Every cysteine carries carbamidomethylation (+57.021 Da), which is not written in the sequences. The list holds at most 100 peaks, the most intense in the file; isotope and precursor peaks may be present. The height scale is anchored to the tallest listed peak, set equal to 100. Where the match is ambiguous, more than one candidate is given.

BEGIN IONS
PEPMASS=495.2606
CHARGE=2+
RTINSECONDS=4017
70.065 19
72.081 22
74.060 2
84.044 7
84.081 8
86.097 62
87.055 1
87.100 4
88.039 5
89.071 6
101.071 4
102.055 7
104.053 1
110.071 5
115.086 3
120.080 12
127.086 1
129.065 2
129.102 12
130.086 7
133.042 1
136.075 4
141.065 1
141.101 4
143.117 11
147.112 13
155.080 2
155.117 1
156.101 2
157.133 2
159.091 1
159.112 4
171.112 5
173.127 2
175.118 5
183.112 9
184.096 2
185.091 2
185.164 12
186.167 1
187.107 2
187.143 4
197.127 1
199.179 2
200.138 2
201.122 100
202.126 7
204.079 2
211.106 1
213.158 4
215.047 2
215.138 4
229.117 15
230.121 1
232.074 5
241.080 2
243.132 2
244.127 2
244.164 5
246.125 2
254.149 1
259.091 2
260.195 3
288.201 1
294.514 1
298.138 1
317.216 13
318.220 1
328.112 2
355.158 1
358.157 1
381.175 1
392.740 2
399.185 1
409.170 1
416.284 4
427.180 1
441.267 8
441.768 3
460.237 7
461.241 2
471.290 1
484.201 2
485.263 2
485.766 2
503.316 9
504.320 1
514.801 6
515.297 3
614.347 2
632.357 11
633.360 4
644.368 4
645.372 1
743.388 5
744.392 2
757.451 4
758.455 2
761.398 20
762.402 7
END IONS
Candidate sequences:
  DLEESVGLK, probability 99%
Mods: none
Theoretical neutral mass: 988.5077 Da
Cleavages seen: 7 of 8
Taxon: Sparus aurata
Residues the ladder does not order: D1-L2
Peak labels: immonium V (72.081); immonium E-H2O (84.044); immonium K-NH3 (84.081); immonium L/I (86.097); immonium L/I iso1 (87.100); a1 (88.039); immonium E (102.055); y1-H2O (129.102); y1-NH3 (130.086); int GL-CO (143.117); y1 (147.112); int SV-CO (159.112); int GL (171.112); int SV (187.107); a2 (201.122); a2 iso1 (202.126); b2-H2O (211.106); int LE-CO (215.138); b2 (229.117); b2 iso1 (230.121); int EE-H2O (241.080); int LE (243.132); int SVG (244.127); int EE (259.091); y2 (260.195); y3 (317.216); y3 iso1 (318.220); b3 (358.157); y4 (416.284); y5 (503.316); y5 iso1 (504.320); y6-H2O (614.347); y6 (632.357); y6 iso1 (633.360); y7-H2O (743.388); y7-H2O iso1 (744.392); y7 (761.398); y7 iso1 (762.402)

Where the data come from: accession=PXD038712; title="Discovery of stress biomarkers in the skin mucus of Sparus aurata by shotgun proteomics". The material is from Sparus aurata. Experimental condition: material: skin mucus; treatment: hypoxia. Digestion of the proteins employed trypsin. Instrument used: Q Exactive.